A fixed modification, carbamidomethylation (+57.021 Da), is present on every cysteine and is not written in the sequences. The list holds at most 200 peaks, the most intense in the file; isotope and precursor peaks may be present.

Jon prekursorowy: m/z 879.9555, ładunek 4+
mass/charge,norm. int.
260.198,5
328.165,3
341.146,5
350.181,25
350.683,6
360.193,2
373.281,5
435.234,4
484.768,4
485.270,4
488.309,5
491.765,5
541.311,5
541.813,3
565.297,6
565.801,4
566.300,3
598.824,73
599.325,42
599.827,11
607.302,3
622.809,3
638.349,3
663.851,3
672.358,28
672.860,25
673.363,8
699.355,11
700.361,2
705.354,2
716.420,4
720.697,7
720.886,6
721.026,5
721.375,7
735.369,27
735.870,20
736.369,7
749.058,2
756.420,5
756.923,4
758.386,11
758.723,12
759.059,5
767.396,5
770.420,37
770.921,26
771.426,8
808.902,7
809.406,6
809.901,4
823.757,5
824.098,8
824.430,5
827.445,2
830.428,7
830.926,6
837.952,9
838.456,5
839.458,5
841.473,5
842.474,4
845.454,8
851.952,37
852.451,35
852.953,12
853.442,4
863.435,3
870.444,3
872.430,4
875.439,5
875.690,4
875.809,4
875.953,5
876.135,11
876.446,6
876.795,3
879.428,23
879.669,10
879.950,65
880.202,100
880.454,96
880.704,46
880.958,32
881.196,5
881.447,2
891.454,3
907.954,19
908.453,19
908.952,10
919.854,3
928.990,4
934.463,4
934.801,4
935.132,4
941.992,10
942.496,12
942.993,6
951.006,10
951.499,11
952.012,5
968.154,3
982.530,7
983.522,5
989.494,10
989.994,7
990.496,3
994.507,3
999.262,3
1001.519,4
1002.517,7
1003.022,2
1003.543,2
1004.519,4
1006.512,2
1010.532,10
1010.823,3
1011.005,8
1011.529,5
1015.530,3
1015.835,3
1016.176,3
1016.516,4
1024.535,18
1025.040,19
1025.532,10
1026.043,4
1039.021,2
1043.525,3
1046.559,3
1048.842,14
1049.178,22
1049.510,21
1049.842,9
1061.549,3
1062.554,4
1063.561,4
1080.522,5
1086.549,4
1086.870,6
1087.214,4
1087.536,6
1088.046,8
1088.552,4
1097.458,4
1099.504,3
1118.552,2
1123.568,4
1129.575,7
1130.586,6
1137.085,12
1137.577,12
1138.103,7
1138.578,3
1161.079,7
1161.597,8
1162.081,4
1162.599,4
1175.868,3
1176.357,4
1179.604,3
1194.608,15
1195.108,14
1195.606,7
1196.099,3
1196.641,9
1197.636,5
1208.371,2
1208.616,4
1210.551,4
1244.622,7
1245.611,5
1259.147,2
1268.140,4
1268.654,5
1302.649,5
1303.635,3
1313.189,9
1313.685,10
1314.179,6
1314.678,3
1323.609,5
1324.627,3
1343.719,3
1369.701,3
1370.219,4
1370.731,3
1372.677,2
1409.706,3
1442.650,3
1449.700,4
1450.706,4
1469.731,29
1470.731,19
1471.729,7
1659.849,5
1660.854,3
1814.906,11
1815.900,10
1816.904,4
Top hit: ARRAEDGIVLDFPVYPTFPQDFHEVEDLIK
Probability: 99%
Not ruled out: none in contention
Mods: none; Chemical formula: C162H242N40O48; Theoretical neutral mass: 3515.7725 Da; Explained intensity: 69%; From protein: Phenazine biosynthesis-like domain-containing protein 1 (Pbld1, Q9DCG6); Residues: 112-141; Protein's organism: Mus musculus; Precursor neutral mass: 3515.793 Da; Residues whose order the peaks leave open: A1-D6, G7-I8, P16-T17, V25-E26, I29-K30
Identified fragments: 260.198 [y2+ +IK], 373.281 [y3+ +L], 488.309 [y4+ +D], 716.420 [y6+ +VE], 982.530 [y8+ +HE], 491.765 [y8++], 565.297 [y9++ +F], 1244.622 [y10+ +D], 622.809 [y10++], 1372.677 [y11+ +Q], 1469.731 [y12+ +P], 735.369 [y12++], 808.902 [y13++ +F], 1814.906 [y15+ +PT], 907.954 [y15++], 989.494 [y16++ +Y], 1039.021 [y17++ +V], 1161.079 [y19++ +FP], 699.355 [b6+], 350.181 [b6++], 435.234 [b8++ +GI], 484.768 [b9++ +V], 541.311 [b10++ +L], 1196.641 [b11+ +D], 598.824 [b11++], 1343.719 [b12+ +F], 672.358 [b12++], 720.886 [b13++ +P], 770.420 [b14++ +V], 851.952 [b15++ +Y], 951.006 [b17++ +PT], 1024.535 [b18++ +F], 1137.085 [b20++ +PQ], 1194.608 [b21++ +D], 1268.140 [b22++ +F], 891.454 [b23+++ +H], 934.463 [b24+++ +E], 1048.842 [b27+++ +VED], 827.445 [y7-H2O+], 1179.604 [b11-NH3+], 663.851 [b12-NH3++], 941.992 [b17-H2O++], 1015.530 [b18-H2O++], 875.690 [precursor-NH3++++], 879.950 [precursor++++], 341.146 [internal PQD], 360.193 [internal PVY], 350.683 [b6++ 13C], 485.270 [b9++ 13C], 541.813 [b10++ 13C], 565.801 [y9++ 13C], 566.300 [y9++ 13C2], 599.325 [b11++ 13C], 599.827 [b11++ 13C2], 672.860 [b12++ 13C], 673.363 [b12++ 13C2], 700.361 [b6+ 13C], 735.870 [y12++ 13C], 736.369 [y12++ 13C2], 770.921 [b14++ 13C], 771.426 [b14++ 13C2], 809.406 [y13++ 13C], 809.901 [y13++ 13C2], 852.451 [b15++ 13C], 852.953 [b15++ 13C2], 880.202 [precursor++++ 13C], 880.454 [precursor++++ 13C2], 880.704 [precursor++++ 13C3], 908.453 [y15++ 13C], 908.952 [y15++ 13C2], 934.801 [b24+++ 13C], 935.132 [b24+++ 13C2], 942.496 [b17-H2O++ 13C], 942.993 [b17-H2O++ 13C2], 989.994 [y16++ 13C], 990.496 [y16++ 13C2], 1025.040 [b18++ 13C], 1025.532 [b18++ 13C2], 1026.043 [b18++ 13C3], 1049.178 [b27+++ 13C], 1049.510 [b27+++ 13C2], 1049.842 [b27+++ 13C3], 1137.577 [b20++ 13C], 1195.108 [b21++ 13C], 1195.606 [b21++ 13C2], 1196.099 [b21++ 13C3], 1197.636 [b11+ 13C], 1470.731 [y12+ 13C], 1471.729 [y12+ 13C2], 1815.900 [y15+ 13C], 1816.904 [y15+ 13C2]

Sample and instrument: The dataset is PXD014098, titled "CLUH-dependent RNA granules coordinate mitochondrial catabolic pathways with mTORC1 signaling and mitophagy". The sample analysed here came from Mus musculus. The sample: material: primary hepatocytes; genotype: liver-specific Cluh knockout. enzyme=trypsin. Instrument: Q Exactive (fragmentation by HCD).